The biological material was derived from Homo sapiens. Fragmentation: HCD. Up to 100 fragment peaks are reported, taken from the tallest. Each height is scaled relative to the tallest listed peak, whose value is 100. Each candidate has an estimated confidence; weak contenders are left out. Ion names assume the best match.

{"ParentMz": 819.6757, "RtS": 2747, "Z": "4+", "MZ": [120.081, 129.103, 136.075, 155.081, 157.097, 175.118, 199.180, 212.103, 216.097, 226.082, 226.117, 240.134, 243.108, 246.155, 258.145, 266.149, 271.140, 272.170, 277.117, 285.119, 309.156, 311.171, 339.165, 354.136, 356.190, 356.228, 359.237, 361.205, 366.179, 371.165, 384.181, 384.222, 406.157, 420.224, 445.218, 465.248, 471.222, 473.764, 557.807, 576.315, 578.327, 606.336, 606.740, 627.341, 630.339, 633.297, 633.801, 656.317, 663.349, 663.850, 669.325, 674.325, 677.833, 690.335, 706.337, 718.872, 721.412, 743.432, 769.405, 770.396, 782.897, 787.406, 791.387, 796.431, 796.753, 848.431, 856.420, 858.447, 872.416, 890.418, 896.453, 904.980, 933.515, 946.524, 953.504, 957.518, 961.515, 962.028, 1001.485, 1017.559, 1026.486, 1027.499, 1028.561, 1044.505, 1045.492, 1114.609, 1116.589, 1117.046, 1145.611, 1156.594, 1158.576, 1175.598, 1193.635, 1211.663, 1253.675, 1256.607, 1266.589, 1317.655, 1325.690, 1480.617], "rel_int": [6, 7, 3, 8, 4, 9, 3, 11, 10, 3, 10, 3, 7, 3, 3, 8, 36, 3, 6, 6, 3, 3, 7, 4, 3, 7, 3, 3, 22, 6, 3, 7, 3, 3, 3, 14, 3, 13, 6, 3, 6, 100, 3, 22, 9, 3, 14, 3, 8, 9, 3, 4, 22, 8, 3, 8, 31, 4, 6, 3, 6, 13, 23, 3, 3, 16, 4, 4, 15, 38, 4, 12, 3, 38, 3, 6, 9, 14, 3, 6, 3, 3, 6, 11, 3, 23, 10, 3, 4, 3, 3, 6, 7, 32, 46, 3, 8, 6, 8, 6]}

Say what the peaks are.
175.118 -> y1 +R, 246.155 -> y2 +A, 359.237 -> y3 +L, 721.412 -> y6 +PQH, 361.205 -> y6++, 946.524 -> y8 +PQ, 473.764 -> y8++, 1017.559 -> y9 +A, 1114.609 -> y10 +P, 557.807 -> y10++, 1211.663 -> y11 +P, 606.336 -> y11++, 1325.690 -> y12 +N, 663.349 -> y12++, 848.431 -> y15++ +NQQ, 904.980 -> y16++ +L, 961.515 -> y17++ +L, 1116.589 -> y20++ +PNV, 1193.635 -> y22++ +PG, 155.081 -> b2 +PG, 309.156 -> b4 +PG, 890.418 -> b10, 1044.505 -> b12 +PG, 465.248 -> y8-NH3++, 718.872 -> y13-NH3++, 782.897 -> y14-NH3++, 896.453 -> y16-NH3++, 445.218 -> b6-H2O, 872.416 -> b10-H2O, 1026.486 -> b12-H2O, 212.103 -> PN internal, 226.117 -> PQ internal, 243.108 -> NQ internal, 266.149 -> PPA internal, 311.171 -> PNV internal, 356.190 -> LNQ internal, 366.179 -> PGPN internal, 371.165 -> NQQ internal, 578.327 -> PGPNVL internal, 663.850 -> y12++ isotope

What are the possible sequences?
PGPGPGPGLC[+57.0215]PGPNVLLNQQNPPAPQPQHLAR - near certain

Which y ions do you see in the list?
y1, y2, y3, y6, y8, y9, y10, y11, y12, y15, y16, y17, y20 and y22.

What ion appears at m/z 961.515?
At m/z 961.515: y17++, corresponding to the last 17 residues (LLNQQNPPAPQPQHLAR), charge 2+.

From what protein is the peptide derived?
Cleavage stimulation factor subunit 2 tau variant (CSTF2T, Q9H0L4), residues 213 to 244.